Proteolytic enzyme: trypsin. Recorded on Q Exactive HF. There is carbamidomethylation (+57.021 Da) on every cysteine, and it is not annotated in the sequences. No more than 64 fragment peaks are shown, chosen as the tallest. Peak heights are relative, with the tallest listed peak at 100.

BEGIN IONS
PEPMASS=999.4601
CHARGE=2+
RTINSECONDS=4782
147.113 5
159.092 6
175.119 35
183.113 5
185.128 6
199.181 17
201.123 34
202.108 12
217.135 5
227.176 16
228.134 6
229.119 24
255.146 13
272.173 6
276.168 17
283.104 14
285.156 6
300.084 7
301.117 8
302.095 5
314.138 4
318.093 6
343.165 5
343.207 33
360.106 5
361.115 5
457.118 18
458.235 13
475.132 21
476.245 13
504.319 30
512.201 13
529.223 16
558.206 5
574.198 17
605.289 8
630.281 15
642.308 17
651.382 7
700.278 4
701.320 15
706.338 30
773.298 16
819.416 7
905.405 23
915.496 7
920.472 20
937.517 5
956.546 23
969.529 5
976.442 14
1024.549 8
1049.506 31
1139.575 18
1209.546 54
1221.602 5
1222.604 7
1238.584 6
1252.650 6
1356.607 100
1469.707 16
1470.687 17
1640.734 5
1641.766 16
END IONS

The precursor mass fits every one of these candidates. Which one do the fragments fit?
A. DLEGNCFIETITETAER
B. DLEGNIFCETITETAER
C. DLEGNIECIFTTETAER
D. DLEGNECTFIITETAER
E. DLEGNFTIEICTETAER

B
b and y ions with a match: 11 for A, 14 for B, 10 for C, 9 for D and 9 for E.

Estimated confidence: firm
Explained peaks: 1356.607 (y11); 1209.546 (y10); 175.119 (y1); 201.123 (a2); 1049.506 (y9); 706.338 (y6); 229.119 (b2); 920.472 (y8); 642.308 (b6); 1469.707 (y12); 529.223 (b5); 283.104 (int. EGN-18); 476.245 (y4); 512.201 (b5-17); 458.235 (y4-18); 605.289 (y5); 301.117 (int. EGN); 819.416 (y7); 228.134 (int. NI); 285.156 (int. GNI); 1640.734 (y14)